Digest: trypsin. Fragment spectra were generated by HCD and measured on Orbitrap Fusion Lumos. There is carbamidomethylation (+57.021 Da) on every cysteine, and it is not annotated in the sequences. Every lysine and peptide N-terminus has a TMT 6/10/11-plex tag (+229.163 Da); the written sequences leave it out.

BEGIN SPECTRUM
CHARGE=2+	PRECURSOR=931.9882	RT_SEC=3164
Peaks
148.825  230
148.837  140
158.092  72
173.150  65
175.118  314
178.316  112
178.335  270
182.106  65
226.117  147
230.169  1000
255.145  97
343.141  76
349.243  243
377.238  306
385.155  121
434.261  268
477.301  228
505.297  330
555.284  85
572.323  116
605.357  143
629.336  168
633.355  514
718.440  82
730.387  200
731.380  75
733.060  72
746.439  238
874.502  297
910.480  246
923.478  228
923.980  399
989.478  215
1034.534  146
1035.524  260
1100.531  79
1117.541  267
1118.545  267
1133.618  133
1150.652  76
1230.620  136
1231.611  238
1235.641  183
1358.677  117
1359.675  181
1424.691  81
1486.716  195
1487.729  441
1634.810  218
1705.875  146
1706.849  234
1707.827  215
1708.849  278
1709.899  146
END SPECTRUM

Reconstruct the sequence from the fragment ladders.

The neutral mass calculated from the precursor m/z 931.9882 and charge 2+ is 1861.962 Da.

y series from the C-terminal end, starting value H2O + H+ (19.018):
y1 175.118: +156.100 = R
y? 572.323: +397.205 = an open gap
y? 629.336: +57.013 = G
y? 730.387: +101.051 = T
y? 989.478: +259.091 = a gap that could be C(+57.02) + V, or M + Q
y? 1117.541: +128.063 = Q
y? 1230.620: +113.079 = L/I
y? 1358.677: +128.057 = Q
y? 1486.716: +128.039 = a gap that could be Q, or A + G
Taking the last y ion from MH+ leaves 376.25 = F with the terminal +229.16

The b series goes from the N-terminus, and its starting value is a proton (1.007):
b1 377.238: +376.231 = F with the terminal +229.16
b2 434.261: +57.023 = G
b3 505.297: +71.036 = A
b4 633.355: +128.058 = Q
b5 746.439: +113.084 = L/I
b6 874.502: +128.063 = Q
b7 1034.534: +160.032 = C(+57.02)
b8 1133.618: +99.084 = V

Together the steps give FGAQLQCVTG[397.205 Da]R, with each open stretch written as its mass. I and L are not distinguished.

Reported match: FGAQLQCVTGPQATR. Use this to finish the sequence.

- PQAT: calculated 397.196, observed 397.205
The whole peptide comes to 1861.967 Da, against 1861.962 measured.

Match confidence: almost certain, 99%
Annotation:
mz,ion
158.092,y1-NH3
175.118,y1
226.117,PQ internal
230.169,intact tag
349.243,a1
377.238,b1
434.261,b2
477.301,a3
505.297,b3
555.284,y5-NH3
572.323,y5
605.357,a4
629.336,y6
633.355,b4
718.440,a5
730.387,y7
746.439,b5
874.502,b6
923.478,prec-NH3++
923.980,prec-NH3++ M+1
989.478,y9
1034.534,b7
1100.531,y10-NH3
1117.541,y10
1118.545,y10 M+1
1133.618,b8
1230.620,y11
1358.677,y12
1359.675,y12 M+1
1486.716,y14